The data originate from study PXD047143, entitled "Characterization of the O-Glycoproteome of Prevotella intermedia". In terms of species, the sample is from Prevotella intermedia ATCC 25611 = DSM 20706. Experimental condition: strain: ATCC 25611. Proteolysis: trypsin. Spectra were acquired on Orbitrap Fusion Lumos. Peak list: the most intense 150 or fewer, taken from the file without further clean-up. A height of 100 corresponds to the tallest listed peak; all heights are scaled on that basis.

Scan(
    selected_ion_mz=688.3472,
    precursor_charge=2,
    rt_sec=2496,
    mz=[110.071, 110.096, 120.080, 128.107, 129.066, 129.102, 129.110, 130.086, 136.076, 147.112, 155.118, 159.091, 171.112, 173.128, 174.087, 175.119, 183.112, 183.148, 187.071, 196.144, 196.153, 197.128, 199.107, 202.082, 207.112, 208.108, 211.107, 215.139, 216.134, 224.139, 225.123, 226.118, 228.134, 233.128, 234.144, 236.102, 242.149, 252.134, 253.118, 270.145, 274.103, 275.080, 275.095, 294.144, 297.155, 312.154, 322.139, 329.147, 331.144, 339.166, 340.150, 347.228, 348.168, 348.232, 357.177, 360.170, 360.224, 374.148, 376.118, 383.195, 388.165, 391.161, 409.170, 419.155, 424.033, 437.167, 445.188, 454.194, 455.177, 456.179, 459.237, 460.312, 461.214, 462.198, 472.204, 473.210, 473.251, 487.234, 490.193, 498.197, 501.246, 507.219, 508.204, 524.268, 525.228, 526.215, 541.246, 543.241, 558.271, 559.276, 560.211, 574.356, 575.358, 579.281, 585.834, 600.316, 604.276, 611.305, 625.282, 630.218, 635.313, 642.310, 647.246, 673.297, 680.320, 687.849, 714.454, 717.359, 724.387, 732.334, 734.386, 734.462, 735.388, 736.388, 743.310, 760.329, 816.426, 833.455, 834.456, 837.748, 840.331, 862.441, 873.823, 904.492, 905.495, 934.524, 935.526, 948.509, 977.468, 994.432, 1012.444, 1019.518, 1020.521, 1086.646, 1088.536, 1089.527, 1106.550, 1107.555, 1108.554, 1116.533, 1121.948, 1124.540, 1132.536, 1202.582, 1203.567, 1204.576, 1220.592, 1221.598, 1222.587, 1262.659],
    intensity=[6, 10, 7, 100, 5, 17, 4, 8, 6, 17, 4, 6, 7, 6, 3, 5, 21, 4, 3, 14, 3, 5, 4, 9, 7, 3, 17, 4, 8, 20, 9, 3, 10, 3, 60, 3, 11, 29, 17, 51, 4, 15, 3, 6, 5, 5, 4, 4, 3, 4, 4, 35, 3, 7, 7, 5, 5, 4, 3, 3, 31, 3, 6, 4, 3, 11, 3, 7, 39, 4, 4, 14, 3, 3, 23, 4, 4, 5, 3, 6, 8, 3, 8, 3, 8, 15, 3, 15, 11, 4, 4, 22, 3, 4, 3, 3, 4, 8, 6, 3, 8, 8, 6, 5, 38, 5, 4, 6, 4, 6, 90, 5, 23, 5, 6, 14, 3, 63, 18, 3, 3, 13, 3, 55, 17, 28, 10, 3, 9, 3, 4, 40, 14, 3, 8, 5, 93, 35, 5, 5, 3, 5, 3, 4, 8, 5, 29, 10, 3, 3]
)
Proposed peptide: no peptide assigned